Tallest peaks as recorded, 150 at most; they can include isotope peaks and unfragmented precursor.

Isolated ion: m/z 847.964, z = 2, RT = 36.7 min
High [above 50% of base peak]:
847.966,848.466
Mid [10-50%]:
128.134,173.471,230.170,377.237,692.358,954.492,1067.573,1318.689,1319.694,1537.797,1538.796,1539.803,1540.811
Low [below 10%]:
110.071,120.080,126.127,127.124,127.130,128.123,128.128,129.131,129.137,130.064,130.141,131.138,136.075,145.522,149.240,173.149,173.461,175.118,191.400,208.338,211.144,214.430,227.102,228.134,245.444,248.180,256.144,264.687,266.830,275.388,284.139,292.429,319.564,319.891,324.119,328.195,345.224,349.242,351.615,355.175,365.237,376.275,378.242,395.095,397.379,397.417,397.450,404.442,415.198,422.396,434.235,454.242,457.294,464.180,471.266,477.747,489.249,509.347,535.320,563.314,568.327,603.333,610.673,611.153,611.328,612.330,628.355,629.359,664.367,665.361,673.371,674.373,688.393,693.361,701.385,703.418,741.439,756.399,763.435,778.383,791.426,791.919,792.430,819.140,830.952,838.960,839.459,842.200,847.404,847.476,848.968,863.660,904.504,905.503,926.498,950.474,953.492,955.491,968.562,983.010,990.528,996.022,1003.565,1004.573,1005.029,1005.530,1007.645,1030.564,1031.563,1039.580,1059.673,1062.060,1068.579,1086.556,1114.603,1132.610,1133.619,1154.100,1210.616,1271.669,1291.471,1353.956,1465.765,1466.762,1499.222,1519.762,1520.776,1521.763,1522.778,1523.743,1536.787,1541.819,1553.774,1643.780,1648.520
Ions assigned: 120.080 = immonium F | 126.127 = tag reporter | 127.124 = tag reporter | 127.130 = tag reporter | 128.123 = tag reporter | 128.128 = tag reporter | 128.134 = tag reporter | 129.131 = tag reporter | 129.137 = tag reporter | 130.141 = tag reporter | 131.138 = tag reporter | 136.075 = immonium Y | 175.118 = y1 | 211.144 = internal LP | 230.170 = cleaved tag | 256.144 = internal PW-CO | 284.139 = internal PW | 328.195 = y3-NH3 | 345.224 = y3 | 349.242 = a1 | 355.175 = internal PWA | 377.237 = b1 | 378.242 = b1 isotope | 415.198 = internal WEV | 454.242 = internal PWAV | 535.320 = a2 | 563.314 = b2 | 611.328 = y5-NH3 | 612.330 = y5-NH3 isotope | 628.355 = y5 | 629.359 = y5 isotope | 664.367 = a3 | 692.358 = b3 | 693.361 = b3 isotope | 741.439 = y6 | 763.435 = a4 | 791.426 = b4 | 792.430 = b4 isotope | 838.960 = p-H2O^2+ | 839.459 = p-H2O^2+ isotope | 847.966 = p^2+ | 848.466 = p^2+ isotope | 848.968 = p^2+ 2nd isotope | 904.504 = y7 | 905.503 = y7 isotope | 926.498 = a5 | 954.492 = b5 | 955.491 = b5 isotope | 1003.565 = y8 | 1004.573 = y8 isotope | 1039.580 = a6 | 1067.573 = b6 | 1068.579 = b6 isotope | 1114.603 = y9-H2O | 1132.610 = y9 | 1133.619 = y9 isotope | 1318.689 = y10 | 1319.694 = y10 isotope
Proposed sequence: [+229.1629]-FWEVYLPWAVR - confident
Modifications: a TMT 6/10/11-plex tag on the N-terminus; Chemical formula: C83[13C]4H120N17[15N]O17; Explained intensity: 72%; Cleavages seen: 8 of 10; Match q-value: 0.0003; Precursor neutral mass: 1693.913 Da; Residues whose order the peaks leave open: P7-W8, A9-V10

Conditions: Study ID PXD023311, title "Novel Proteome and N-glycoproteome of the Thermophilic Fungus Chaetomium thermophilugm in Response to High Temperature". The sample comes from Thermochaetoides thermophila. The sample was digested using trypsin. Instrument: Q Exactive Plus; fragmentation: HCD.